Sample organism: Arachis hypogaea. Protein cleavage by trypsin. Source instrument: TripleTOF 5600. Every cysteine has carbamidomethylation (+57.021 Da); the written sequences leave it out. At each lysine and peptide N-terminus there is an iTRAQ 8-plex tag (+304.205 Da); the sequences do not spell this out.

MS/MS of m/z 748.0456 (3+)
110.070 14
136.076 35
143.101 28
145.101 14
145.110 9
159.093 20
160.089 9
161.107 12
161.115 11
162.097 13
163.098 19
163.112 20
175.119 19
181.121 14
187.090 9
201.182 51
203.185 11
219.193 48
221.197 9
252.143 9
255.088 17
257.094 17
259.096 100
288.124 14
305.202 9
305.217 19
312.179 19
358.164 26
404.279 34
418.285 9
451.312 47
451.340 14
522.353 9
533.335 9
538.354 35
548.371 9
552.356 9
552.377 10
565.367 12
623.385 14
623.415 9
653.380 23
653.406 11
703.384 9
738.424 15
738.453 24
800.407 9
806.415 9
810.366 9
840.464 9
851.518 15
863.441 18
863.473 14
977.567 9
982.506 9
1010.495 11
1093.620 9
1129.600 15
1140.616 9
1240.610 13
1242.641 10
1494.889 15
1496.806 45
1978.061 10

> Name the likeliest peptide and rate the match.
VESEGGFTEYWDSK - 99%

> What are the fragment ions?
ion	m/z
y(1)	451.312
imm. Y	136.076
y(2)	538.354
b(1)	404.279
y(3)	653.380
imm. W	159.093
b(6)	863.441
b(9)	1240.610
b(7)	1010.495
b(5)	806.415
a(7)	982.506